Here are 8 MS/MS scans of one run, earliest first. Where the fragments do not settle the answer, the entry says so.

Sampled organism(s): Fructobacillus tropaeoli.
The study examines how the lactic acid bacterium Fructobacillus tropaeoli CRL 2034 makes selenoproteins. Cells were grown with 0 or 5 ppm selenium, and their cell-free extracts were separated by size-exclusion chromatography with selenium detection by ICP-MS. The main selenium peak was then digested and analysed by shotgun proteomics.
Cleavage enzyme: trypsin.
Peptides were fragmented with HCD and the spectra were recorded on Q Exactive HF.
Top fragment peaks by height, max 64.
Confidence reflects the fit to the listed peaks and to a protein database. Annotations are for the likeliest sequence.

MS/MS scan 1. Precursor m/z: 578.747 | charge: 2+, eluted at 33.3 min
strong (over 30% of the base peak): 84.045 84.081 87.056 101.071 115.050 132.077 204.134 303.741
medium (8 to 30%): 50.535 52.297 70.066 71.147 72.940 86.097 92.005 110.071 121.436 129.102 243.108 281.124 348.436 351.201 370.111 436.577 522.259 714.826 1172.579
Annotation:
y2 204.134
y3 351.201
b2 115.050
b3 243.108
y1-18 129.102
a2 87.056
Imm-Q-17 84.045
Imm-K-17 84.081
Imm-Q 101.071
Interpretation: GGQGGMM(+15.99)GNFGK
Confidence in the match: low, 45%
Competing matches: GGQGGM(+15.99)MGNFGK (low, 45%)
The fragments leave the site open.

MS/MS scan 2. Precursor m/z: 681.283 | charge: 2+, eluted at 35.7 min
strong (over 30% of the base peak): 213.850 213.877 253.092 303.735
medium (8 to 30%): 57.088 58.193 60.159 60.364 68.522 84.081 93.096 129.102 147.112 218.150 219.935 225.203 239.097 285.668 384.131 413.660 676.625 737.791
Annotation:
y1 147.112
y2 218.150
b2 253.092
b3 384.131
y1-18 129.102
Imm-K-17 84.081
Interpretation: DHMTYYAM(+15.99)DAK
Confidence in the match: fairly high, 85%
Competing matches: DHM(+15.99)TYYAMDAK (very low, 5%)
The fragments leave the site open.
PTMs: oxidation on M8
Calculated monoisotopic mass: 1360.5428 Da
Share of listed intensity explained: 29%
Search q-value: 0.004

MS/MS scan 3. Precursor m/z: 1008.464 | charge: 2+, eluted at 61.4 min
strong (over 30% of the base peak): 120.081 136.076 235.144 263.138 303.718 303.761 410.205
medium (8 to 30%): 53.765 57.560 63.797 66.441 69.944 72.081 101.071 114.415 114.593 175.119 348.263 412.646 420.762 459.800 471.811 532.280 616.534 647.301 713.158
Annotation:
y1 175.119
y4 532.280
y5 647.301
b2 263.138
b3 410.205
a2 235.144
Imm-V 72.081
Imm-F 120.081
Imm-Y 136.076
Interpretation: VYFAGNAM(+15.99)SPMALDELDR
Confidence in the match: medium, 70%
Competing matches: VYFAGNAMSPM(+15.99)ALDELDR (very low, 20%)
The fragments leave the site open.

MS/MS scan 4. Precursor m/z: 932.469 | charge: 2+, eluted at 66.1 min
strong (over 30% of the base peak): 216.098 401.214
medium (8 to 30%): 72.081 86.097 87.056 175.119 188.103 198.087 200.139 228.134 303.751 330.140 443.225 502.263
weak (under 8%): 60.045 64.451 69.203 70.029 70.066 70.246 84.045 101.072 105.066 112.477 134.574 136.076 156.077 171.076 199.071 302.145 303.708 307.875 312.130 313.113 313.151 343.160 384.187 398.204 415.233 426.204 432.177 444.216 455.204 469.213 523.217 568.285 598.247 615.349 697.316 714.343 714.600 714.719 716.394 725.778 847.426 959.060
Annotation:
y1 175.119
y3 401.214
y4 502.263
y5 615.349
y6 716.394
y7 847.426
b2 216.098
b3 330.140
b4 443.225
b7 714.343
y3-17 384.187
b2-18 198.087
b2-17 199.071
b3-18 312.130
b3-17 313.113
b6-17 598.247
b7-17 697.316
a1 87.056
a2 188.103
a3 302.145
a4 415.233
internal-NI-28 200.139
internal-NI 228.134
internal-NID 343.160
Imm-P 70.066
Imm-V 72.081
Imm-E-18 84.045
Imm-L/I 86.097
Interpretation: NTNIDGVFGVMTITPER
Confidence in the match: high, 99%
PTMs: none
Calculated monoisotopic mass: 1862.9196 Da
Share of listed intensity explained: 78%
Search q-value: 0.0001

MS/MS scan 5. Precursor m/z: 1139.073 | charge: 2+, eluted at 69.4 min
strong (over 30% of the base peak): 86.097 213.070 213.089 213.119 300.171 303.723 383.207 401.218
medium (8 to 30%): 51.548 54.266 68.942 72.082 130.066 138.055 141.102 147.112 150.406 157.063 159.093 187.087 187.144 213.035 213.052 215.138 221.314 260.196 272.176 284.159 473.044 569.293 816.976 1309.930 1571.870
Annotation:
y1 147.112
y2 260.196
b2 300.171
b3 401.218
b3-18 383.207
a2 272.176
internal-PVS 284.159
Imm-V 72.082
Imm-L/I 86.097
Imm-W 159.093
Interpretation: LWTISVDTSQDMPVSDEILK
Confidence in the match: low, 60%
Competing matches: another sequence or form (low, 40%)

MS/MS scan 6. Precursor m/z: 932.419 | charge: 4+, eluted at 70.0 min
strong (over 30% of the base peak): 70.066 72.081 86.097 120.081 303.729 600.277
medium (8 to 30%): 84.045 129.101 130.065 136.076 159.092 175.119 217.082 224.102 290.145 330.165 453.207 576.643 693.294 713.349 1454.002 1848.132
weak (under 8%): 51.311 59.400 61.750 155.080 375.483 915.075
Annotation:
y1 175.119
y2 290.145
y3 453.207
y4 600.277
b2 217.082
b3 330.165
internal-GP 155.080
Imm-P 70.066
Imm-V 72.081
Imm-E-18 84.045
Imm-L/I 86.097
Imm-F 120.081
Imm-Y 136.076
Imm-W 159.092
Interpretation: TDLPAGHVYEVEDNFWDIGEGPSGPDSEIFYDR
Confidence in the match: low, 60%
Competing matches: another sequence or form (low, 40%)

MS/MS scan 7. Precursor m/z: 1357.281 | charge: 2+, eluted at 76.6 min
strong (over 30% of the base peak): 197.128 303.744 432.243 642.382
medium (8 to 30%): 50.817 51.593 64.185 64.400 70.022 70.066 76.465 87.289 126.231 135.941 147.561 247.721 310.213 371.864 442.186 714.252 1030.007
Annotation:
y4 432.243
y6 642.382
b3 310.213
Imm-P 70.066
Interpretation: LVPVITDGSAVLGLGNIGPGAGLPIVEGK
Confidence in the match: low, 60%
Competing matches: another sequence or form (low, 40%)

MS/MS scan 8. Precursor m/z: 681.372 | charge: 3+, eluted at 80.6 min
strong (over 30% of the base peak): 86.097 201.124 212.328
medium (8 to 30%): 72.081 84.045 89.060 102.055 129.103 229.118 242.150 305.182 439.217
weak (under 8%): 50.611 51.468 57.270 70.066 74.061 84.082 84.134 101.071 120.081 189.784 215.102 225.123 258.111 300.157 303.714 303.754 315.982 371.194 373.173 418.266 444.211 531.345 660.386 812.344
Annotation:
y1^2+ 74.061
y3 305.182
y4 418.266
y5 531.345
y6 660.386
b2 229.118
b3 300.157
y1-18 129.103
a2 201.124
internal-LQ 242.150
internal-QE 258.111
internal-LQE 371.194
internal-DSGI 373.173
Imm-E-18 84.045
Imm-K-17 84.082
Imm-L/I 86.097
Imm-Q 101.071
Imm-E 102.055
Interpretation: DLADSGILQELNIELLGTK
Confidence in the match: fairly high, 90%
PTMs: none
Calculated monoisotopic mass: 2041.0943 Da
Share of listed intensity explained: 63%
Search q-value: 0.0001